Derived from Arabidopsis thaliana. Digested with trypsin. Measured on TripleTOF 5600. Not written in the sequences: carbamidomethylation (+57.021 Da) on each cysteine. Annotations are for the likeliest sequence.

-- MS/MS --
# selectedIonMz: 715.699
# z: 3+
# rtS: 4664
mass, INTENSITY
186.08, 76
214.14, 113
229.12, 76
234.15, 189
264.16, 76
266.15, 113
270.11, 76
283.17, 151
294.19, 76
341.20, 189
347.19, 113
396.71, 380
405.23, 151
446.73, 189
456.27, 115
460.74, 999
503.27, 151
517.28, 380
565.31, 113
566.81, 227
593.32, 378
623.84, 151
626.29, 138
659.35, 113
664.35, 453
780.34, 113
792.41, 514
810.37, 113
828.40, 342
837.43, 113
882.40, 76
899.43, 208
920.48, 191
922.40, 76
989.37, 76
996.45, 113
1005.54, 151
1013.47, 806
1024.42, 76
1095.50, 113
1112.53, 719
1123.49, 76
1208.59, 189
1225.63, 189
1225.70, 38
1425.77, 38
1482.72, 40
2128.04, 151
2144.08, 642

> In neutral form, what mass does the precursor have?
Computed: 2144.075 Da. Method: (m/z − 1.00728) × 3.

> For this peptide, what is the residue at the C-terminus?
Lysine [K].

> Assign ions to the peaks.
234.15: y2+, 626.29: y5+, 828.40: y7+, 899.43: y8+, 1013.47: y9+, 1112.53: y10+, 1225.63: y11+, 593.32: b5+, 664.35: b6+, 792.41: b7+, 396.71: b7++, 920.48: b8+, 460.74: b8++, 517.28: b9++, 566.81: b10++, 623.84: b11++, 659.35: b12++, 810.37: y7-H2O+, 882.40: y8-NH3+, 996.45: y9-NH3+, 1095.50: y10-NH3+, 1208.59: y11-NH3+

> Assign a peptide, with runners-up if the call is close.
ALRDHAQQIVNATTNFMSK
Posterior probability: 99%

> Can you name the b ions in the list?
b5, b6, b7, b8, b9, b10, b11 and b12.

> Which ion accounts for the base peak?
That's b8++ at m/z 460.74, in other words the first 8 residues (ALRDHAQQ), charge 2+.

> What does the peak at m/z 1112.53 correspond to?
The peak at m/z 1112.53 comes from y10+, that is, the last 10 residues (VNATTNFMSK), charge 1+.